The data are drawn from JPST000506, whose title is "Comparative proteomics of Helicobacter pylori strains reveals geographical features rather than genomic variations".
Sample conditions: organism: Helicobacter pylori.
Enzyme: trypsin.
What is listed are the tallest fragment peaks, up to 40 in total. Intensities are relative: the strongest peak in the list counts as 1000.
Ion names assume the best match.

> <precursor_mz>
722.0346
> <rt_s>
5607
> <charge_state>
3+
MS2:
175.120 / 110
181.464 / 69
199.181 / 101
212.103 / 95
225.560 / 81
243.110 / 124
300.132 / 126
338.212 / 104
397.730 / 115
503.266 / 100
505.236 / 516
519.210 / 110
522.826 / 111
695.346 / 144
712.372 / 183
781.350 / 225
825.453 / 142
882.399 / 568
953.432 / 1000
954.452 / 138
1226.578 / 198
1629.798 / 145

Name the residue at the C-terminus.
That is arginine (R).

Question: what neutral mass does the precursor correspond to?
2163.082 Da, from (m/z − 1.00728) × 3.

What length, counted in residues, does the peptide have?
Its length is 20 residues.

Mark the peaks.
175.120	y1+
505.236	y4+
781.350	y6+
882.399	y7+
953.432	y8+
1226.578	y11+
243.110	b2+
300.132	b3+
712.372	b7+
825.453	b8+
695.346	b7-NH3+

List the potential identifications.
* NQGVDVVLLSSVATFESNER (99%)

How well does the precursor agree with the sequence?
The computed m/z is 722.0342; the error is therefore +0.6 ppm.

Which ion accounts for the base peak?
m/z 953.432 corresponds to y8+, i.e. the last 8 residues (ATFESNER), charge 1+.

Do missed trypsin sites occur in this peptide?
Zero missed sites.

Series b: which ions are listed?
b2, b3, b7 and b8.